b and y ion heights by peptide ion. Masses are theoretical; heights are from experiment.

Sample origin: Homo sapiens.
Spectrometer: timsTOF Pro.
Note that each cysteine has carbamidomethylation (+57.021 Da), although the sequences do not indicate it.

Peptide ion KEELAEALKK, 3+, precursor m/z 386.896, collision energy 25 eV
275.208 448 y2
386.198 603 b7(2+)
387.187 551 b3
388.292 612 y3
459.329 689 y4
500.271 818 b4
571.309 612 b5
588.372 999 y5
659.409 680 y6
700.351 319 b6
771.388 594 b7
772.493 586 y7
884.472 95 b8

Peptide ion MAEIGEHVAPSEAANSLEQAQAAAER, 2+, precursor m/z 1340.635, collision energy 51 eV
375.199 874 y3
446.236 803 y4
517.273 999 y5
631.276 642 b6
645.331 375 y6
716.369 375 y7
768.334 428 b7
844.427 642 y8
867.403 839 b8
938.440 731 b9
1035.493 731 b10
1086.554 446 y10
1287.629 250 y12
1558.746 196 y15

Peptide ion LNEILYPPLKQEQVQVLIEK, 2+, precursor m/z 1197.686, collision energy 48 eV
276.155 590 y2
357.177 999 b3
389.239 566 y3
470.261 541 b4
502.324 638 y4
583.345 277 b5
729.451 277 y6
746.408 602 b6
956.578 144 y8

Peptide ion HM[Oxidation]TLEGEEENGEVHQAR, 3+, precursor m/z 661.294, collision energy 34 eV
256.140 461 y4(2+)
285.102 658 b2
370.196 555 y6(2+)
374.215 726 y3
386.149 120 b3
398.707 999 y7(2+)
407.674 521 b7(2+)
499.233 692 b4
511.274 555 y4
520.249 563 y9(2+)
536.716 410 b9(2+)
610.342 111 y5
622.248 580 b11(2+)
628.276 580 b5
649.292 461 y11(2+)
677.803 196 y12(2+)
685.297 94 b6
739.385 376 y6
742.324 709 y13(2+)
796.406 282 y7
798.866 546 y14(2+)
814.340 350 b7
849.390 580 y15(2+)
910.449 418 y8
922.908 982 y16(2+)
943.383 359 b8
1039.492 316 y9
1072.425 341 b9
1186.468 393 b10
1297.577 299 y11
1354.598 85 y12
1471.601 615 b13
1483.641 94 y13

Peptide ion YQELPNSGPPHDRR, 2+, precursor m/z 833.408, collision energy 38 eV
292.129 429 b2
331.220 999 y2
421.172 302 b3
446.247 661 y3
777.411 352 y6
832.384 408 b7
834.433 415 y7
1132.561 77 y10
1335.596 387 b12
1491.698 289 b13

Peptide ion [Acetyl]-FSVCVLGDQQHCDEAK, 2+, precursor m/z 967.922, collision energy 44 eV
277.118 687 b2
347.193 642 y3
376.187 776 b3
462.219 384 y4
536.217 589 b4
622.250 419 y5
635.286 999 b5
748.370 401 b6
759.309 500 y6
887.368 187 y7
920.418 205 b8
1015.426 89 y8
1130.453 366 y9
1176.535 89 b10
1187.475 500 y10
1300.559 392 y11
1313.594 98 b11
1399.627 357 y12
1658.726 268 y14